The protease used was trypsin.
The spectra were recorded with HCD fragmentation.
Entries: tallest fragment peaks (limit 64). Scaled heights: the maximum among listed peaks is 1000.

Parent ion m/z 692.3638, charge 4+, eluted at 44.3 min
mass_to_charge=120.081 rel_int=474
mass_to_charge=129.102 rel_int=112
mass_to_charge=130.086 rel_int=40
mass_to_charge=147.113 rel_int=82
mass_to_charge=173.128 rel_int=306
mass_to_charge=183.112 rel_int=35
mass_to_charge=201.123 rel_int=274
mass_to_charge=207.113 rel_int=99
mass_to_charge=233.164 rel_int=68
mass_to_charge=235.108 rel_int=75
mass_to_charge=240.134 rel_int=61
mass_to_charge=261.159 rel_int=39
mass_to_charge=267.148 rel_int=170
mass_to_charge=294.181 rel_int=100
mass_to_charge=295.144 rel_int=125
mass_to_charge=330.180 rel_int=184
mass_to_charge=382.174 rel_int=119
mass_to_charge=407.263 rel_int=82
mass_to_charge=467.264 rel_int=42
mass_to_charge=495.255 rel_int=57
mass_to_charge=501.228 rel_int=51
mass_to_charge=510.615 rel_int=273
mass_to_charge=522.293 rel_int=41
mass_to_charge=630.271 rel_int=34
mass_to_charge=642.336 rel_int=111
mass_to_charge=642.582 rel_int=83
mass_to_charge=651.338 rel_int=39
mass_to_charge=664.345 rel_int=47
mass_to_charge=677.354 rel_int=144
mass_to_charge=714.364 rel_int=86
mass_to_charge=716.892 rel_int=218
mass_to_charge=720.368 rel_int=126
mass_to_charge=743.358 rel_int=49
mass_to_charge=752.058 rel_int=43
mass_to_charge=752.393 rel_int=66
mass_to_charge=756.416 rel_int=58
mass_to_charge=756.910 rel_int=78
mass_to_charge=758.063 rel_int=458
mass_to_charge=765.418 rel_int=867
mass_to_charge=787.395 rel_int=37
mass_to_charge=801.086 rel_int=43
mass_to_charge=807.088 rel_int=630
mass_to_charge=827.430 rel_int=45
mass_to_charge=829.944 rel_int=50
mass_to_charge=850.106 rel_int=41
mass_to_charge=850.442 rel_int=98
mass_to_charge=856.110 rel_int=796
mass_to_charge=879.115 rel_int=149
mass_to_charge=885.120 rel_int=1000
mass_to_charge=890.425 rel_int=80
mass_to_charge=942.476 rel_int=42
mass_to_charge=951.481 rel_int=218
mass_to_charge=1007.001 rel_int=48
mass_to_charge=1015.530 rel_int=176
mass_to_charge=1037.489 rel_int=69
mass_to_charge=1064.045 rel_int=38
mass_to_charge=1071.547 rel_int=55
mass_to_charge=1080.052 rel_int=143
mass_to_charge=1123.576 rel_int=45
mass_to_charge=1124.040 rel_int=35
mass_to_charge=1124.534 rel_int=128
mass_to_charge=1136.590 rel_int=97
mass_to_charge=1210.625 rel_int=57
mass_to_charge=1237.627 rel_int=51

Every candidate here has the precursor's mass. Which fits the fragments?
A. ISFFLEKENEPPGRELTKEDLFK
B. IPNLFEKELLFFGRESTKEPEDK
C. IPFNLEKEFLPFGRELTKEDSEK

A: ISFFLEKENEPPGRELTKEDLFK. Count the b and y ions that match: 22 for A, 3 for B and 3 for C.

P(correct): 0.99
Peaks accounted for:
m/z 120.081: immonium F
m/z 129.102: y1-18
m/z 130.086: y1-17
m/z 147.113: y1
m/z 173.128: a2
m/z 183.112: b2-18
m/z 201.123: b2
m/z 207.113: int SF-28
m/z 233.164: int FL-28
m/z 235.108: int SF
m/z 261.159: int FL
m/z 267.148: int FF-28
m/z 294.181: y2
m/z 295.144: int FF
m/z 330.180: b3-18
m/z 382.174: int SFF
m/z 407.263: y3
m/z 467.264: a4
m/z 495.255: b4
m/z 501.228: int EKEN
m/z 510.615: y13(3+)
m/z 522.293: y4
m/z 642.336: y21(4+)
m/z 642.582: y21(4+) isotope
m/z 651.338: y5
m/z 677.354: y17(3+)
m/z 716.892: y12(2+)
m/z 720.368: y18(3+)
m/z 756.416: y13-18(2+)
m/z 756.910: y13-17(2+)
m/z 758.063: y19(3+)
m/z 765.418: y13(2+)
m/z 787.395: b20(3+)
m/z 807.088: y20(3+)
m/z 829.944: y14(2+)
m/z 856.110: y21(3+)
m/z 885.120: y22(3+)
m/z 942.476: y16-18(2+)
m/z 951.481: y16(2+)
m/z 1015.530: y17(2+)
m/z 1071.547: y18-17(2+)
m/z 1080.052: y18(2+)
m/z 1136.590: y19(2+)